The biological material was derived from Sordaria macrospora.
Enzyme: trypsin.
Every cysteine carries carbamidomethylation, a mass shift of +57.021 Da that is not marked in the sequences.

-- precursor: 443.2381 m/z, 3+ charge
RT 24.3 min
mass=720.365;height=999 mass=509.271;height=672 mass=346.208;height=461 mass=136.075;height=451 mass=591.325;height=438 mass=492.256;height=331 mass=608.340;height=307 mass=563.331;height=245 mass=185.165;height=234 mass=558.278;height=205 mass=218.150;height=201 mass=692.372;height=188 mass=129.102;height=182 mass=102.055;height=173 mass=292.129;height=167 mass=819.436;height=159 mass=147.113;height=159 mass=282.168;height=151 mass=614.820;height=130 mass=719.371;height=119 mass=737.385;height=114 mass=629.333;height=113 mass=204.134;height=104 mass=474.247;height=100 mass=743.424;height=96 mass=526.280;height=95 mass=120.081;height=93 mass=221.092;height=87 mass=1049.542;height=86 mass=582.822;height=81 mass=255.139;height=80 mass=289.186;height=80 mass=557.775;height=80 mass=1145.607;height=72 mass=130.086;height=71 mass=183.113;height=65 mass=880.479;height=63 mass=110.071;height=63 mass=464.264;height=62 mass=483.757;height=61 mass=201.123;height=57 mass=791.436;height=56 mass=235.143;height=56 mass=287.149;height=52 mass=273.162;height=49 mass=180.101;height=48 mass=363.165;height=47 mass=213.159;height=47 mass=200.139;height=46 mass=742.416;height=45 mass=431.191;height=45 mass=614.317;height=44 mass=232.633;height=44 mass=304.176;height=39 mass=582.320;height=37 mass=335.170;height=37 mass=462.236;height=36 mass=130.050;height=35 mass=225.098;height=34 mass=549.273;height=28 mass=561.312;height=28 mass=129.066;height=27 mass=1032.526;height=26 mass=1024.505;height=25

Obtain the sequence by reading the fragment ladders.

The precursor sits at m/z 443.2381 with charge 3+, so the neutral mass is 1326.692 Da.

y series from the C-terminal end, starting value H2O + H+ (19.018):
y1 147.113: +128.095 = K
y2 218.150: +71.037 = A
y3 289.186: +71.036 = A
y4 346.208: +57.022 = G
y5 509.271: +163.063 = Y
y6 608.340: +99.069 = V
y7 737.385: +129.045 = E
What remains between the final y ion and the whole peptide (MH+)? 590.31 = a gap, not read here

b series, read from the N-terminus, beginning at a proton (1.007):
b2 304.176: +303.169 = a mass that would fit F + R
b4 492.256: +188.080 = a mass that would fit G + M, or S + T
b5 591.325: +99.069 = V
b6 720.365: +129.040 = E
b7 819.436: +99.071 = V

Partial sequence: <gap 303.169><gap 188.080>VEVYGAAK.

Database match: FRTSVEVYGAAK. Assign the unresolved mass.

303.169 = FR (calculated 303.170)
188.080 = TS (calculated 188.080)
Whole peptide: calculated 1326.693 Da, measured 1326.692.

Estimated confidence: secure
Fragment matches:
  147.11 y1 +K
  218.15 y2 +A
  289.19 y3 +A
  346.21 y4 +G
  509.27 y5 +Y
  255.14 y5^2
  608.34 y6 +V
  737.39 y7 +E
  304.18 b2 +FR
  492.26 b4 +TS
  591.33 b5 +V
  720.37 b6 +E
  819.44 b7 +V
  129.10 y1-H2O
  130.09 y1-NH3
  200.14 y2-H2O
  201.12 y2-NH3
  719.37 y7-H2O
  287.15 b2-NH3
  474.25 b4-H2O
  464.26 a4
  563.33 a5
  692.37 a6
  791.44 a7
  129.07 int. GA
  221.09 int. YG
  292.13 int. YGA
  363.17 int. YGAA
  102.06 Imm-E
  120.08 Imm-F
  136.08 Imm-Y